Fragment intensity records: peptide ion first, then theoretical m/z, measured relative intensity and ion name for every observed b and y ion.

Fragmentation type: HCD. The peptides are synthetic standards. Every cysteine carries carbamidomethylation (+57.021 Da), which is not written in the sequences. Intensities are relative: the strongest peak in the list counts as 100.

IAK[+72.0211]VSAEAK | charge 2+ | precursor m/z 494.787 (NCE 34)
147.113 28 y1
185.128 26 b2
218.150 47 y2
347.193 17 y3
385.245 42 b3
402.727 16 y7 2+
418.230 15 y4
438.245 8 y8 2+
484.313 1 b4
505.262 86 y5
571.345 10 b5
604.330 100 y6
642.382 7 b6
804.446 77 y7
875.483 88 y8

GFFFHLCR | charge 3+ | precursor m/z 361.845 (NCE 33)
175.119 31 y1
205.097 4 b2
293.150 100 y4 2+
335.150 28 y2
366.684 15 y5 2+
440.218 3 y6 2+
448.234 87 y3
585.293 55 y4
732.361 18 y5

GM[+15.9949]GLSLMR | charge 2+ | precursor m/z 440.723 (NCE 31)
175.119 18 y1
205.064 27 b2
253.641 2 y4 2+
262.086 19 b3
306.159 12 y2
412.212 3 y7 2+
419.243 14 y3
462.202 1 b5
506.276 52 y4
575.286 1 b6
619.360 12 y5
676.381 100 y6
823.416 1 y7

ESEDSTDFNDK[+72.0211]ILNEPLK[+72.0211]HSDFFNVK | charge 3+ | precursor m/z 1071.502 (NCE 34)
147.113 46 y1
217.082 60 b2
254.150 18 y4 2+
360.224 39 y3
597.301 26 y9 2+
702.370 80 y11 2+
856.420 57 y7
880.454 43 y14 2+
993.479 93 y8
1193.595 22 y9
1403.732 100 y11
1759.901 52 y14

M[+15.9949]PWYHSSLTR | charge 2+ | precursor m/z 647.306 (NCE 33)
175.119 19 y1
245.095 15 b2
276.167 2 y2
350.690 25 y6 2+
389.251 4 y3
431.175 17 b3
432.222 5 y7 2+
476.283 15 y4
525.262 15 y8 2+
563.315 54 y5
573.788 31 y9 2+
594.238 5 b4
700.374 85 y6
731.297 3 b5
863.437 100 y7
1049.516 38 y8
1146.569 17 y9

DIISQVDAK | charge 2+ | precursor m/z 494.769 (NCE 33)
147.113 20 y1
218.150 32 y2
229.118 57 b2
333.177 24 y3
342.202 3 b3
432.245 22 y4
560.304 12 y5
647.336 100 y6
760.420 90 y7

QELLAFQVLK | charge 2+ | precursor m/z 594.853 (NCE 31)
147.113 61 y1
258.108 44 b2
260.197 35 y2
359.265 28 y3
371.193 26 b3
487.324 16 y4
634.392 48 y5
705.429 100 y6
818.513 58 y7
929.509 2 b8
931.598 51 y8
1060.640 5 y9